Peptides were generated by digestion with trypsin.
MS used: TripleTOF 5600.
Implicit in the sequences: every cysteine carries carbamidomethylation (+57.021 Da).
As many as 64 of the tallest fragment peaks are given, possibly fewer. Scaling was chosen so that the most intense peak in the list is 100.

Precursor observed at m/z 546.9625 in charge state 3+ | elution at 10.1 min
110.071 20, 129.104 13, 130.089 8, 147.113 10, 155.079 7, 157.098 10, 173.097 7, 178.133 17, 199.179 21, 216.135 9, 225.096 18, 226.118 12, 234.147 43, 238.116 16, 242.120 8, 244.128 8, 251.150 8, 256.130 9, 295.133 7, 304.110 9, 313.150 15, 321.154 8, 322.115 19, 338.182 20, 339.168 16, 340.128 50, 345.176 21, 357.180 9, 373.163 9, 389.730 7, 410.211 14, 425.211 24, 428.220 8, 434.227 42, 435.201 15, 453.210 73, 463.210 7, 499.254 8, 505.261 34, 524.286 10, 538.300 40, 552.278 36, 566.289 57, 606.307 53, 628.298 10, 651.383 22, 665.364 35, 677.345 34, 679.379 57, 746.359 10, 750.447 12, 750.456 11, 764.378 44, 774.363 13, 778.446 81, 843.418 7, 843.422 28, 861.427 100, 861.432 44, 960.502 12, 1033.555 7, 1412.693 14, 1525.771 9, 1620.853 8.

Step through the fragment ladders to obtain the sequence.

The precursor m/z of 546.9625 at charge 3+ translates to a neutral mass of 1637.866 Da.

The y ions, taken from the C-terminus, build up from water plus a proton (19.018):
y1 147.113: +128.095 = K
y2 234.147: +87.034 = S
y4 434.227: +200.080 = a gap that fits A + E (order open)
y5 505.261: +71.034 = A
y6 606.307: +101.046 = T
y7 677.345: +71.038 = A
y8 764.378: +87.033 = S
y9 861.432: +97.054 = P
y10 960.502: +99.070 = V
y 1412.693: +452.191 = a gap, not read here
y 1525.771: +113.078 = L/I
From: last y ion; to: whole peptide (MH+); difference: 113.10 = L/I

b ladder, starting at 1.007 for a proton, read from the N-terminus:
b 566.289: +565.282 = a gap, not read here
b 679.379: +113.090 = L/I
b 778.446: +99.067 = V
b 1033.555: +255.109 = a gap, not read here

Between the cleavages of b 566.289 and y 1412.693, by the precursor mass: 339.10 = a gap, not read here

Together the steps give LL{339.10}LVPSATA{200.080}SK, with each open stretch written as its mass. L stands for leucine or isoleucine, which have the same mass.

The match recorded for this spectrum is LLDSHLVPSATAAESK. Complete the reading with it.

339.10 = DSH (calculated 339.118)
200.080 = AE (calculated 200.080)
Whole peptide: calculated 1637.862 Da, measured 1637.866.

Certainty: confident
Peak annotations: 110.071 is imm H | 129.104 is y1-H2O+ | 147.113 is y1+ | 199.179 is a2+ | 216.135 is y2-H2O+ | 225.096 is int SH | 234.147 is y2+ | 244.128 is y5-H2O++ | 251.150 is int HL | 256.130 is int PSA | 338.182 is int SHL | 345.176 is y3-H2O+ | 357.180 is int PSAT | 389.730 is b7++ | 434.227 is y4+ | 453.210 is int LDSH | 499.254 is int PSATAA | 505.261 is y5+ | 538.300 is a5+ | 566.289 is b5+ | 606.307 is y6+ | 651.383 is a6+ | 677.345 is y7+ | 679.379 is b6+ | 746.359 is y8-H2O+ | 750.447 is a7+ | 764.378 is y8+ | 778.446 is b7+ | 843.422 is y9-H2O+ | 861.432 is y9+ | 960.502 is y10+ | 1033.555 is b10+ | 1412.693 is y14+ | 1525.771 is y15+